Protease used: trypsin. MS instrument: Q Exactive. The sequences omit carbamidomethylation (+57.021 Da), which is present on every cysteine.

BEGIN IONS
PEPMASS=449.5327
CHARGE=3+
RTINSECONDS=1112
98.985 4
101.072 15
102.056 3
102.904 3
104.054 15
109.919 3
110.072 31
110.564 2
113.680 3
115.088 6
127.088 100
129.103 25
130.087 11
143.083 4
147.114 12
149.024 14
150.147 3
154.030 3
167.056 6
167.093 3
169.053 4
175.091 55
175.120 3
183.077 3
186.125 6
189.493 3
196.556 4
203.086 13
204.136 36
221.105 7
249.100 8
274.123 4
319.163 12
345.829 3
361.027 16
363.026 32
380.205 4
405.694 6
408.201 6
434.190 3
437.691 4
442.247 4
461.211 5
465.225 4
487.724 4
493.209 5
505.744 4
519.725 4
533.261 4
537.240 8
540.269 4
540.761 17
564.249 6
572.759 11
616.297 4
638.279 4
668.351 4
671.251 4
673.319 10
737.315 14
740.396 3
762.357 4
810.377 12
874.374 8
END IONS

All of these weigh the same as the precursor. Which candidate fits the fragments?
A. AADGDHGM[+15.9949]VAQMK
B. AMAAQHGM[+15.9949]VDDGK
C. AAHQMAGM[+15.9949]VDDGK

(B)

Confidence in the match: 99%
Marked peaks: immonium Q at 101.07; immonium M at 104.05; immonium H at 110.07; y1-H2O at 129.10; y1-NH3 at 130.09; y1 at 147.11; a2 at 175.09; y2-H2O at 186.13; b2 at 203.09; y2 at 204.14; b3 at 274.12; y3 at 319.16; y8-CH4SO++ at 405.69; AAQH internal at 408.20; y4 at 434.19; y8++ at 437.69; y9-NH3++ at 493.21; y5 at 533.26; y10++ at 537.24; y11-CH4SO++ at 540.76; y11-NH3++ at 564.25; y11++ at 572.76; y6-CH4SO at 616.30; y12++ at 638.28; y7-CH4SO at 673.32; y7 at 737.32; y8-CH4SO at 810.38; y8 at 874.37